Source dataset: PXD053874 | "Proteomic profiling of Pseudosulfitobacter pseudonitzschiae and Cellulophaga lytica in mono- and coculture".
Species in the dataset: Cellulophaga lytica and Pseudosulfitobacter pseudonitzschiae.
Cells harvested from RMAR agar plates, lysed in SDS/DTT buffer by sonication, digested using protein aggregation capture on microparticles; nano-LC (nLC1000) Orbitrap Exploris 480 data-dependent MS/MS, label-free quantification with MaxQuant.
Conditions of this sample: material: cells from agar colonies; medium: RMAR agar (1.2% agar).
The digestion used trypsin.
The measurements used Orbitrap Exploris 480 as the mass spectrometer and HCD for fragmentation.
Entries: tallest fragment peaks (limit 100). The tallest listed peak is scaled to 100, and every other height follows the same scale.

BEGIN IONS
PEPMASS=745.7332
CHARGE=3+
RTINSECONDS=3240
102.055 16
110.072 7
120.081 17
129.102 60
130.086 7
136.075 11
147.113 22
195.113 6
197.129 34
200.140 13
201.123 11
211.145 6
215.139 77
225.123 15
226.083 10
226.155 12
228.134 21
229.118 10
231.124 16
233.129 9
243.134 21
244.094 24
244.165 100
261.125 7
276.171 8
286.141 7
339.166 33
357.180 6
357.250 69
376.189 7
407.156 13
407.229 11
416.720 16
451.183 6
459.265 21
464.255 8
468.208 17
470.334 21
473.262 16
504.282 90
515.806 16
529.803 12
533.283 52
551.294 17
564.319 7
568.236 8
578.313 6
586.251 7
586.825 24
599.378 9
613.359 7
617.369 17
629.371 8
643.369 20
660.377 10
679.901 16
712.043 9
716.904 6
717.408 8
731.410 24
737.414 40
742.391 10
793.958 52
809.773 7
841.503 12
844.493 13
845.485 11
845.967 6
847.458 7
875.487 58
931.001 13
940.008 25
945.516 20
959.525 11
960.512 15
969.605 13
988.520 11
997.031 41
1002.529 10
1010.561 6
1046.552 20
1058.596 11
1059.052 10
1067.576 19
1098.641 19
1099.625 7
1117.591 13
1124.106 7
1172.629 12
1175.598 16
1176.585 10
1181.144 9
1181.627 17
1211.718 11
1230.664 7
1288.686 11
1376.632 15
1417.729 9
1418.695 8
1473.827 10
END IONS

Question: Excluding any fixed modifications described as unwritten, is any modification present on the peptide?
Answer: Modifications to report: none.

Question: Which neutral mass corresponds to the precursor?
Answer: M = (m/z − 1.00728) × 3 = 2234.178 Da.

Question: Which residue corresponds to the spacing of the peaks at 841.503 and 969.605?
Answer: The separation is 128.102, consistent with lysine (K) at residue mass 128.095.

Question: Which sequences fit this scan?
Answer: ELNEYIDFLEKELEIPIK
Chance of being right: 95%

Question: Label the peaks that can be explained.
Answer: 147.11: y1+ +K, 357.25: y3+ +PI, 470.33: y4+ +I, 599.38: y5+ +E, 841.50: y7+ +EL, 969.61: y8+ +K, 1098.64: y9+ +E, 1211.72: y10+ +L, 679.90: y11++ +F, 1473.83: y12+ +D, 737.41: y12++, 793.96: y13++ +I, 875.49: y14++ +Y, 940.01: y15++ +E, 997.03: y16++ +N, 243.13: b2+ +EL, 357.18: b3+ +N, 129.10: y1-H2O+, 130.09: y1-NH3+, 931.00: y15-H2O++, 988.52: y16-NH3++, 225.12: b2-H2O+, 339.17: b3-H2O+, 468.21: b4-H2O+, 102.06: a1+, 215.14: a2+, 376.19: internal IDF, 407.16: internal NEY, 120.08: imm F, 136.08: imm Y

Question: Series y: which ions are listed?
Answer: y1, y3, y4, y5, y7, y8, y9, y10, y11, y12, y13, y14, y15 and y16.